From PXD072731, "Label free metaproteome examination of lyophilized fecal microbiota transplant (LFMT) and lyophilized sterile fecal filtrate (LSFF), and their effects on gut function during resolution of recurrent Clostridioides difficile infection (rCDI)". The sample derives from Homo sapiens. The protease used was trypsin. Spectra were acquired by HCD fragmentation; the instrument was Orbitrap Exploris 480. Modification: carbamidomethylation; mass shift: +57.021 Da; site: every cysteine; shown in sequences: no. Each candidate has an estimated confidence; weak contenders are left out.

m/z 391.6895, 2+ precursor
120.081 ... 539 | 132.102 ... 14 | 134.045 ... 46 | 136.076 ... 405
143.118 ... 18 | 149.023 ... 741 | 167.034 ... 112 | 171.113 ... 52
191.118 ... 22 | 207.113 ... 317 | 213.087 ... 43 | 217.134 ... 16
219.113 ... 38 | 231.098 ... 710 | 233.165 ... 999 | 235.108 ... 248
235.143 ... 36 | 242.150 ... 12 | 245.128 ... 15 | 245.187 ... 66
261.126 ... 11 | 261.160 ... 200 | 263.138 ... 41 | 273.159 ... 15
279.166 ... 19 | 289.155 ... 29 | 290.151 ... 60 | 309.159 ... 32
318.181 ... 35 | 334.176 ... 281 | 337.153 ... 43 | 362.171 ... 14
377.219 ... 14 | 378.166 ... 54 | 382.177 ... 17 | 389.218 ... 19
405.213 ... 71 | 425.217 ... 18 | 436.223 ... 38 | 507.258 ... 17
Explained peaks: 120.081 (immonium F), 134.045 (y1+), 136.076 (immonium Y), 143.118 (internal VA-CO), 171.113 (internal VA), 191.118 (internal AF-CO), 207.113 (a2+), 213.087 (y2-H2O+), 217.134 (internal FP-CO), 219.113 (internal AF), 231.098 (y2+), 235.108 (b2+), 235.143 (internal YV-CO), 245.128 (internal FP), 263.138 (internal YV), 318.181 (internal VAF), 334.176 (b3+), 377.219 (a4+), 378.166 (y3+), 405.213 (b4+)
Suggested sequence: AYVAFPD [0.95]
PTMs: none
Elemental formula: C38H51N7O11
Mass error: -0.3 ppm
Matched intensity: 55%
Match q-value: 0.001
Peptide ends: one end was not made by the enzyme
Stretches of unproven order: A1-Y2